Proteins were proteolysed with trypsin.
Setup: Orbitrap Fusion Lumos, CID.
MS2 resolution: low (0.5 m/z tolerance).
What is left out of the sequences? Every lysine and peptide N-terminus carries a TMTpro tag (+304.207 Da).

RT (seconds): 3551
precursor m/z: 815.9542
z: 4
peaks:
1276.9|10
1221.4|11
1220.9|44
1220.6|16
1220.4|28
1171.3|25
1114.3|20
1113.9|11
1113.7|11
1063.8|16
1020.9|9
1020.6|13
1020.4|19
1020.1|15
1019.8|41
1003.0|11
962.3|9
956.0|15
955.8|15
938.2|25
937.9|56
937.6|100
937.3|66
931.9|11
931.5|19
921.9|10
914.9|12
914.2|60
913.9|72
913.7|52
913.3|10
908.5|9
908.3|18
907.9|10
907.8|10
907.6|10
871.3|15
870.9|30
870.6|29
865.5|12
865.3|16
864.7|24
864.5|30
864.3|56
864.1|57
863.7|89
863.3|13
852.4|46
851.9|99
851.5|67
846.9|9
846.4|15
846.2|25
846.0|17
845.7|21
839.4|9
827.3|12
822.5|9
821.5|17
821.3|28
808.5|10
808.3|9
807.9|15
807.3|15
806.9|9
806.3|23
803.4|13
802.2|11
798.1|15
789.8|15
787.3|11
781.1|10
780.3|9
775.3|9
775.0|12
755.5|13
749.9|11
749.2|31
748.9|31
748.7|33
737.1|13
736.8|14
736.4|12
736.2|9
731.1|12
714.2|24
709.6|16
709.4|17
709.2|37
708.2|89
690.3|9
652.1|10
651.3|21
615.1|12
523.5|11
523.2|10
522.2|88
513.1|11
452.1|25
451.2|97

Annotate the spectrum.
451.2	y1 +K
522.2	y2 +A
651.3	y3 +E
708.2	y4 +G
821.3	y5 +L
736.4	b4
864.3	b5 +Q
748.7	b8²⁺ +SLK
863.7	b10²⁺ +DD
955.8	b12²⁺ +PS
1019.8	b13²⁺ +Q
1113.9	b15²⁺ +ST
1220.9	b17²⁺ +NV
1276.9	b18²⁺ +L
452.1	y1+i
523.2	y2+i
652.1	y3+i
709.2	y4+i

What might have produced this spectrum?
  NGFIQSLKDDPSQSTNVLGEAK 0.99

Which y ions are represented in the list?
y1, y2, y3, y4 and y5.

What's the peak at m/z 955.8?
At m/z 955.8 the ion is b12²⁺, which denotes the first 12 residues (NGFIQSLKDDPS), charge 2+.

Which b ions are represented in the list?
b4, b5, b8, b10, b12, b13, b15, b17 and b18.